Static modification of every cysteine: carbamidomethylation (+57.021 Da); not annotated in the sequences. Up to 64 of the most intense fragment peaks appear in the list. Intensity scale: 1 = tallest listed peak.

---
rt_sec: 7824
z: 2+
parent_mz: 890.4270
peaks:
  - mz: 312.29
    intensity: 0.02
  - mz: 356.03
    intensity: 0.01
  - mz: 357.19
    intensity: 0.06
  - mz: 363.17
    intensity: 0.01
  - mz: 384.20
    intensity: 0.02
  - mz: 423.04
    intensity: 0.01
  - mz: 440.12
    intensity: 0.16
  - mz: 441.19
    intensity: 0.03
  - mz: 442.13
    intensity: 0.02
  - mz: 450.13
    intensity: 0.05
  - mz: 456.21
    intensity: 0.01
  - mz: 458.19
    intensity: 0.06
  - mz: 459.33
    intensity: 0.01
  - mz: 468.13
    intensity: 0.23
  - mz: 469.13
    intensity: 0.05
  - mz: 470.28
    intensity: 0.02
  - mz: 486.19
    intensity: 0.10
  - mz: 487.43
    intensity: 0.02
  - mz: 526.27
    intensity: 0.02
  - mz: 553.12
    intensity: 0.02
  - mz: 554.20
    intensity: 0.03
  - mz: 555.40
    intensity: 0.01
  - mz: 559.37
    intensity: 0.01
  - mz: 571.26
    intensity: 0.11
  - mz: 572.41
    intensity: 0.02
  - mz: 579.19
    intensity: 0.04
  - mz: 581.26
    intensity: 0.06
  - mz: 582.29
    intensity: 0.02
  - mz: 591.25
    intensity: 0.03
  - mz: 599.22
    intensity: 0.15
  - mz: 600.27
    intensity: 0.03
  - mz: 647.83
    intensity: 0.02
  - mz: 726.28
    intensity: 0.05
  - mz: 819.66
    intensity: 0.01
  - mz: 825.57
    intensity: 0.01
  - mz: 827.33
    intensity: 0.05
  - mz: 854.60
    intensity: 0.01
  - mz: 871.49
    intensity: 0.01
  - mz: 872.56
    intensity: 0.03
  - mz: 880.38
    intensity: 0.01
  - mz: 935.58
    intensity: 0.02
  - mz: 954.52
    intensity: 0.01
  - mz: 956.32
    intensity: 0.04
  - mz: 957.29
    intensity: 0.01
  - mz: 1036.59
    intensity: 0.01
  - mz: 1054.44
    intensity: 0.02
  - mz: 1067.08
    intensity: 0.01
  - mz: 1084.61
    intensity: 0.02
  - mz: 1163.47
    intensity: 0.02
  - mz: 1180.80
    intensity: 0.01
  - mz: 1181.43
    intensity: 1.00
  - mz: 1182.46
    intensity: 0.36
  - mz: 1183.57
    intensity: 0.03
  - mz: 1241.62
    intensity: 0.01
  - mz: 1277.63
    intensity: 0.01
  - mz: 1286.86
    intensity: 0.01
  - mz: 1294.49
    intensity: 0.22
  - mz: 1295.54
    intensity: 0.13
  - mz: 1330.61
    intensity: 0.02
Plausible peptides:
1) ELGWLPQETFESGMR 99%
Error: +5.4 ppm
Intensity explained: 76%
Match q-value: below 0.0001
Matched peaks: 450.13 y4 | 458.19 a4 | 468.13 b4-H2O | 486.19 b4 | 571.26 a5 | 579.19 y5 | 581.26 b5-H2O | 582.29 b5-H2O iso1 | 591.25 y10(2+) | 599.22 b5 | 600.27 b5 iso1 | 726.28 y6 | 827.33 y7 | 956.32 y8 | 957.29 y8 iso1 | 1181.43 y10 | 1182.46 y10 iso1 | 1294.49 y11 | 1295.54 y11 iso1

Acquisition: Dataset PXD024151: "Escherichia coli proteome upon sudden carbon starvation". Species sampled: Escherichia coli. Experimental condition: material: cells. Proteins were subjected to digestion with trypsin. The instrument in this experiment was LTQ Orbitrap Elite; ions were fragmented by CID. Low-resolution MS/MS; allow 0.5 m/z on fragment masses.